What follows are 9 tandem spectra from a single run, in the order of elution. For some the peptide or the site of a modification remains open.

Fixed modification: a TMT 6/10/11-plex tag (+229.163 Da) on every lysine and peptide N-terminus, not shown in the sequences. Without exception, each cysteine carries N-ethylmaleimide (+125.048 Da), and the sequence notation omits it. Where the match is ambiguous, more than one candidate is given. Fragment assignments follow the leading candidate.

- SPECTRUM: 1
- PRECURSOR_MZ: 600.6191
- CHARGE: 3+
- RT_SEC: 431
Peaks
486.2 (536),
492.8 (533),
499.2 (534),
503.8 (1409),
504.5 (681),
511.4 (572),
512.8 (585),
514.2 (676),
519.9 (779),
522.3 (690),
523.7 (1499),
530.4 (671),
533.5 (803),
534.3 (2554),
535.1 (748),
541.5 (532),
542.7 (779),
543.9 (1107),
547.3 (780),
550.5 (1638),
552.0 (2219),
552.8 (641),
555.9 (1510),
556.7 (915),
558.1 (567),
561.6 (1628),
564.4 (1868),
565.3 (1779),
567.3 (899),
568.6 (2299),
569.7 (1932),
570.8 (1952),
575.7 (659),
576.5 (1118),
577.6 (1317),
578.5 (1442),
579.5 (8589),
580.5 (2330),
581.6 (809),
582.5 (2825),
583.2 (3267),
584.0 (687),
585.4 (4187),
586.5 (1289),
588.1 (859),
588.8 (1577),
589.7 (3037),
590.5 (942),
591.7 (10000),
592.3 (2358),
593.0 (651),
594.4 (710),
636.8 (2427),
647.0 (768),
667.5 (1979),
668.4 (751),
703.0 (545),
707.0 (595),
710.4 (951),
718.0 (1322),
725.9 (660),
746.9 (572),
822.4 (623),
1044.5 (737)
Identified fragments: no ion series assigned
Suggested sequence: unknown

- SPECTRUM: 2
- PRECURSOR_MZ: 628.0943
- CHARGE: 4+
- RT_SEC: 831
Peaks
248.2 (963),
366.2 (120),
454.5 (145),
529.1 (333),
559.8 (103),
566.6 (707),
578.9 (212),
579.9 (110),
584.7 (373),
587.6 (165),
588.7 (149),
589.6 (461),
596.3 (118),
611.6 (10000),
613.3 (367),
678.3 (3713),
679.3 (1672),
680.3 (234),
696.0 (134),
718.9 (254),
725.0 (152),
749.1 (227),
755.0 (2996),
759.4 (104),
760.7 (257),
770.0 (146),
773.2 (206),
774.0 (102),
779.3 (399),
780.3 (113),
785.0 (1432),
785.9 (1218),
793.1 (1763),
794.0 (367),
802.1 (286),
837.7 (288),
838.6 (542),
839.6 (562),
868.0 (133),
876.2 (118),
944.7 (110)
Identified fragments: no ion series assigned
Suggested sequence: no reliable match

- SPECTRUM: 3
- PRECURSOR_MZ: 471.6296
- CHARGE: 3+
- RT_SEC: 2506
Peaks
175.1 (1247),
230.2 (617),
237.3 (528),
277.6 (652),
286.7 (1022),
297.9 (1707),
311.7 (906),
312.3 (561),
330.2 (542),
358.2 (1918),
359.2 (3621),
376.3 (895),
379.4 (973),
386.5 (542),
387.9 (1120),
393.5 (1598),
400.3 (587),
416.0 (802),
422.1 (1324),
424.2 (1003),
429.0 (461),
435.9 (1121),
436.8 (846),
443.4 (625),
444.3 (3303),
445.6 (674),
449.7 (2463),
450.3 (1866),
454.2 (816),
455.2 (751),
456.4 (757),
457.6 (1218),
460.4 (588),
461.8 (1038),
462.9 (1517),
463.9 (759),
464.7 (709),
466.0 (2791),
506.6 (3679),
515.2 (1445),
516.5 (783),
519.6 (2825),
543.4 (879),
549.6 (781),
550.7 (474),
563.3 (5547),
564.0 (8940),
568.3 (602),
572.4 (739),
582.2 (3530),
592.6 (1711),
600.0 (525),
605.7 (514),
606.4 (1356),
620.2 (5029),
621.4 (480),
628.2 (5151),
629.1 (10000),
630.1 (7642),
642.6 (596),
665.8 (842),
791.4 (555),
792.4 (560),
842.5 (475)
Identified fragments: {"175.1": "y1", "358.2": "b1", "386.5": "b5^2+", "422.1": "y7^2+", "444.3": "y3", "450.3": "y8^2+", "543.4": "a3", "563.3": "b8^2+", "620.2": "b9^2+", "642.6": "y5", "842.5": "y7"}
Suggested sequence: QRGSITPRIR
Est. probability: 75%
Competing matches: nothing close

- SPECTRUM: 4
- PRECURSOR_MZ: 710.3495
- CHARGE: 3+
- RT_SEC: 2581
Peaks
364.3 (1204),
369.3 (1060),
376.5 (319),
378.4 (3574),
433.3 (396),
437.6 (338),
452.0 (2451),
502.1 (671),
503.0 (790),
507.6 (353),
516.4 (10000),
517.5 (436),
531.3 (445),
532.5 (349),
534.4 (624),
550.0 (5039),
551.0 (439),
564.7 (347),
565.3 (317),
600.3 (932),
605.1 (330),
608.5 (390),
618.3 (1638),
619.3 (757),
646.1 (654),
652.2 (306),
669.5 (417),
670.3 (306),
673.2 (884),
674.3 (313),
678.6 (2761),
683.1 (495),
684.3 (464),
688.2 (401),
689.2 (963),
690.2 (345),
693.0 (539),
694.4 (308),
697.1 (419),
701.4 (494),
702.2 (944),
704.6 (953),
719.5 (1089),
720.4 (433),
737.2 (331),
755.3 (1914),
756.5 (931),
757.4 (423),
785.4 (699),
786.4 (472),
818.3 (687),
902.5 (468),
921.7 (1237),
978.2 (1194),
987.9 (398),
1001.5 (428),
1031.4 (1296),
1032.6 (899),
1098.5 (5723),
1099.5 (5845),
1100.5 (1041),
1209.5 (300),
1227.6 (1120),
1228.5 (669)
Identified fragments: no ion series assigned
Suggested sequence: unassigned

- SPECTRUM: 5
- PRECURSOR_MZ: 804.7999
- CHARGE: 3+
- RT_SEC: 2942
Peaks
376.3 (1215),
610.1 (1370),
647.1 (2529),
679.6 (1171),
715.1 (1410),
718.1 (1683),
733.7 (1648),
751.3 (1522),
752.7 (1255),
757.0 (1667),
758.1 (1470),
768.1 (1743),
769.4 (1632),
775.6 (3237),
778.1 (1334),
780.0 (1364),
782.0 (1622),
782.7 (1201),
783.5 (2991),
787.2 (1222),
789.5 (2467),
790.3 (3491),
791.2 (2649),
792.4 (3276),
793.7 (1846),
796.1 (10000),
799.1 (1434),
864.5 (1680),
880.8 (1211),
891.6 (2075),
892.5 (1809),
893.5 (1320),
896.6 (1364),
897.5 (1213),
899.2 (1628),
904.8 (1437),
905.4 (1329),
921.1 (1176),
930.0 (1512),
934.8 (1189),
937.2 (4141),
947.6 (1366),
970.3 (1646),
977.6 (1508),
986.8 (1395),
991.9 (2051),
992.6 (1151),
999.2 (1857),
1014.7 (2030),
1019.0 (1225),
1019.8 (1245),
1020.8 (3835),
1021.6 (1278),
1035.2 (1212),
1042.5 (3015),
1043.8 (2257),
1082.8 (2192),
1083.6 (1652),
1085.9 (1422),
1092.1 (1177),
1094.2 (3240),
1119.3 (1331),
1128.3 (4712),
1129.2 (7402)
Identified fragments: no ion series assigned
Suggested sequence: no confident match

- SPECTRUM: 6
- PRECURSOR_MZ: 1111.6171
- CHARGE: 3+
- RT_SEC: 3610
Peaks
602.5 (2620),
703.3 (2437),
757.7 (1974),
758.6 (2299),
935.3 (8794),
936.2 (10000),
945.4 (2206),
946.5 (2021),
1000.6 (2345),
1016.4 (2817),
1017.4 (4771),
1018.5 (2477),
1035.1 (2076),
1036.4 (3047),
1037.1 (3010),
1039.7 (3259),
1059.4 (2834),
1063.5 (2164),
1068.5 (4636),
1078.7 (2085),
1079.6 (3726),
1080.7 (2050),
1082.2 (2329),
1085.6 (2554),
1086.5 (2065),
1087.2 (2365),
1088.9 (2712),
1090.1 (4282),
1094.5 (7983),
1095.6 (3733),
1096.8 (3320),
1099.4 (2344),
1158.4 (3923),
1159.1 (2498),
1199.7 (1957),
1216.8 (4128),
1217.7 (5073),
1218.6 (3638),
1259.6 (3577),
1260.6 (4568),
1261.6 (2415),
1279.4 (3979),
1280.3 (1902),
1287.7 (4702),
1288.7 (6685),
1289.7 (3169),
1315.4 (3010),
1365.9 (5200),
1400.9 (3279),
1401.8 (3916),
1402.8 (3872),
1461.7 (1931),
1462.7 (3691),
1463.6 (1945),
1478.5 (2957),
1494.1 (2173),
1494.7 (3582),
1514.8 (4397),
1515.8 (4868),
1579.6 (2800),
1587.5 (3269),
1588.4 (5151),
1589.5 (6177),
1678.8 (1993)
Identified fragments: no ion series assigned
Suggested sequence: unidentified

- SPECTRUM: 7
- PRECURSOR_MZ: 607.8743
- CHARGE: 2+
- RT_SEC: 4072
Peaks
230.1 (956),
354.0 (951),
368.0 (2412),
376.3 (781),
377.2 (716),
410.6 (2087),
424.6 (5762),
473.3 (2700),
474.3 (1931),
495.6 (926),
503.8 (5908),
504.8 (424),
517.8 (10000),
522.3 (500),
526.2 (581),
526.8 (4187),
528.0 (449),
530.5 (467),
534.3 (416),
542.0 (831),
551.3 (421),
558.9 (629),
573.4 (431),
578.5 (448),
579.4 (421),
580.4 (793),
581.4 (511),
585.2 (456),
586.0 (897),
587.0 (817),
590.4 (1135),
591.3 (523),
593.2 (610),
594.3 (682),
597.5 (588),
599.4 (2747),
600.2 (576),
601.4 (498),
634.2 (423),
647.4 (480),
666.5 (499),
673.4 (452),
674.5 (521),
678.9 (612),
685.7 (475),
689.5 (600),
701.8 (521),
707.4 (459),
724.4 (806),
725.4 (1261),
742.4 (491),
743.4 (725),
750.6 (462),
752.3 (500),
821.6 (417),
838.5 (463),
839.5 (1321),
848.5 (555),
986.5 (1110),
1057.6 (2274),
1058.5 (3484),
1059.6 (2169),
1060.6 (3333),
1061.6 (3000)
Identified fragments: no ion series assigned
Suggested sequence: no reliable match

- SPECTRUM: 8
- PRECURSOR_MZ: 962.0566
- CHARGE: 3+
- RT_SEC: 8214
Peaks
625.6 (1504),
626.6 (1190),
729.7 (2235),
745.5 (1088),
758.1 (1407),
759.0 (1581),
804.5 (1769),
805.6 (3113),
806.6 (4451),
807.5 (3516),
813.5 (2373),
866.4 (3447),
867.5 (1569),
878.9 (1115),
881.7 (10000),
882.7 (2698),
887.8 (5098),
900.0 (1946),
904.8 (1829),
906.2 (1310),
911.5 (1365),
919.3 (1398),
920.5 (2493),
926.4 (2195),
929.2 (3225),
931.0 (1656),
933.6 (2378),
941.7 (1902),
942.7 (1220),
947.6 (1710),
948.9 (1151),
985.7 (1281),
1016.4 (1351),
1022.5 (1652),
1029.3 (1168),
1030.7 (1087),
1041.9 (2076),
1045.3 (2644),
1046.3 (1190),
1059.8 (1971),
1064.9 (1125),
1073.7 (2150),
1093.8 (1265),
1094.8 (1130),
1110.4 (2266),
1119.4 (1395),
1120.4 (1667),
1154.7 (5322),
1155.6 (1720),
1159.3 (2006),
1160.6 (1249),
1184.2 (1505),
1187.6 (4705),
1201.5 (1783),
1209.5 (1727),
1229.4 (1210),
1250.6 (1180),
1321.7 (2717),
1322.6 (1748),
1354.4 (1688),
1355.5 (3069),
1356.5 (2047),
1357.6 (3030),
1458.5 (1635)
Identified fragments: no ion series assigned
Suggested sequence: no reliable match

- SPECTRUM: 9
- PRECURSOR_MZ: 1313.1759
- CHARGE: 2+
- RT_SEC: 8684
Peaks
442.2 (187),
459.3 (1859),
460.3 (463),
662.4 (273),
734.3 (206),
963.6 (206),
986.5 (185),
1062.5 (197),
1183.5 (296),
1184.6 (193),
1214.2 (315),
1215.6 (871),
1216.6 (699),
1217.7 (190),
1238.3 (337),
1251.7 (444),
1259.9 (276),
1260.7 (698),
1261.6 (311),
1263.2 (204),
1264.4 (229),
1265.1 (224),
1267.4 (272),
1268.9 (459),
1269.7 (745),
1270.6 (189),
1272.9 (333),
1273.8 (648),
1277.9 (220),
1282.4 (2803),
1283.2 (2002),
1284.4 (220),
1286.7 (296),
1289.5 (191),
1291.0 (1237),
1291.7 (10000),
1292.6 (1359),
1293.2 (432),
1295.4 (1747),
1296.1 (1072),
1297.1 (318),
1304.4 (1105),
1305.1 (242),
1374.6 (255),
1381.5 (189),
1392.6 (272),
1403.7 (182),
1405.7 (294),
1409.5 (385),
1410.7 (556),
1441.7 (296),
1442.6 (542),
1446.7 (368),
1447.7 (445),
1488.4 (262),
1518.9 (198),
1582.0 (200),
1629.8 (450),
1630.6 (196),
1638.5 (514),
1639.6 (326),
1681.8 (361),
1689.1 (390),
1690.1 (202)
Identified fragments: no ion series assigned
Suggested sequence: not identified

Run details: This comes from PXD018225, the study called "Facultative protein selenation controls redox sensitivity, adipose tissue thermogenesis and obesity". The specimen is from Mus musculus. Digestion of the proteins employed trypsin. Mass spectrometer: LTQ Orbitrap Velos. Fragmentation method: CID. Low-resolution MS/MS; allow 0.5 m/z on fragment masses.